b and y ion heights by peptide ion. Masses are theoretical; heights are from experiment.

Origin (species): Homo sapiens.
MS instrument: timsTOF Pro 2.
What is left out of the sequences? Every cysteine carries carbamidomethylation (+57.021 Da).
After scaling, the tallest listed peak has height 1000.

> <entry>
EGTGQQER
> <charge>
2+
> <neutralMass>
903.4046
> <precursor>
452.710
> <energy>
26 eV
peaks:
304.162 (446) = y2
432.220 (1000) = y3
560.279 (400) = y4
617.300 (591) = y5
718.348 (536) = y6
775.369 (518) = y7

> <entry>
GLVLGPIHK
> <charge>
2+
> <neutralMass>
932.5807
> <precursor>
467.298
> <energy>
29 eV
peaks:
270.181 (331) = b3
284.172 (213) = y2
383.265 (84) = b4
397.256 (125) = y3
440.287 (128) = b5
494.309 (181) = y4
551.330 (1000) = y5
650.424 (81) = b7
664.414 (753) = y6
763.482 (462) = y7
787.482 (41) = b8

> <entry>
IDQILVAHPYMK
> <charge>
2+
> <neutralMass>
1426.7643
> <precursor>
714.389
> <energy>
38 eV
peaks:
278.153 (473) = y2
357.177 (491) = b3
470.261 (1000) = b4
538.269 (764) = y4
675.328 (527) = y5
845.434 (182) = y7

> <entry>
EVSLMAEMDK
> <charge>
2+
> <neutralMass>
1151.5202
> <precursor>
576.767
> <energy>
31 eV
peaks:
229.118 (133) = b2
262.140 (160) = y2
316.150 (247) = b3
393.180 (320) = y3
429.234 (87) = b4
522.223 (277) = y4
560.275 (97) = b5
593.260 (1000) = y5
724.300 (487) = y6
837.384 (180) = y7
924.417 (317) = y8
1023.485 (133) = y9